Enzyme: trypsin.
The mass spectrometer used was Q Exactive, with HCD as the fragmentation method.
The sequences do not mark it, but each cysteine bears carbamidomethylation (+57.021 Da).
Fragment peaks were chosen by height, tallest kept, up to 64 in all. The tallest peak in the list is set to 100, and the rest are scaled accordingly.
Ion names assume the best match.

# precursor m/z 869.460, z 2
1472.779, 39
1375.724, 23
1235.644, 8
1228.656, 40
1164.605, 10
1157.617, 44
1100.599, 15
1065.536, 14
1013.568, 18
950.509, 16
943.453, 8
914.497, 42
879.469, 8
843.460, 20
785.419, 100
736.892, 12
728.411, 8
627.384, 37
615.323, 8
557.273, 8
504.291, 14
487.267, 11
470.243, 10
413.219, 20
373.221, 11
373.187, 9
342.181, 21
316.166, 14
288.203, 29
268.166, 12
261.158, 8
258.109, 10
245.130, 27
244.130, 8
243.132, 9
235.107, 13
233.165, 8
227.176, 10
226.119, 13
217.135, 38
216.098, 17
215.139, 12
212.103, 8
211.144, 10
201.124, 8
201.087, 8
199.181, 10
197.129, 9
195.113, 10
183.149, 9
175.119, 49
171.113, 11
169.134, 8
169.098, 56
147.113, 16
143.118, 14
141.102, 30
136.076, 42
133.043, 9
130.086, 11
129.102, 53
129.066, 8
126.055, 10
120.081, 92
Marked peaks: 175.119 -> y1; 288.203 -> y2; 627.384 -> y5; 843.460 -> y7; 914.497 -> y8; 1013.568 -> y9; 1100.599 -> y10; 1157.617 -> y11; 1228.656 -> y12; 1375.724 -> y13; 1472.779 -> y14; 736.892 -> y14++; 785.419 -> y15++; 169.098 -> b2; 141.102 -> a2; 129.066 -> int AG; 143.118 -> int VA-CO; 171.113 -> int VA; 183.149 -> int PL-CO; 195.113 -> int PP; 211.144 -> int PL; 215.139 -> int LE-CO; 216.098 -> int AGS; 217.135 -> int PF-CO; 226.119 -> int GSV-H2O; 243.132 -> int LE; 244.130 -> int GSV; 245.130 -> int PF; 316.166 -> int PFA; 342.181 -> int PPF; 373.187 -> int PFAG; 413.219 -> int APPF; 470.243 -> int PPFAG; 557.273 -> int PPFAGS; 120.081 -> imm F
What it could be: {"PAPPFAGSVASEPLELR": "99%"}
Mods: none
Formula: C79H124N20O24
Share of listed intensity explained: 71%
Cleavages seen: 12 of 16
Measured neutral mass: 1736.905 Da
Termini: one end was not made by the enzyme
Residues whose order the peaks leave open: P1-A2, S11-E12, P13-E15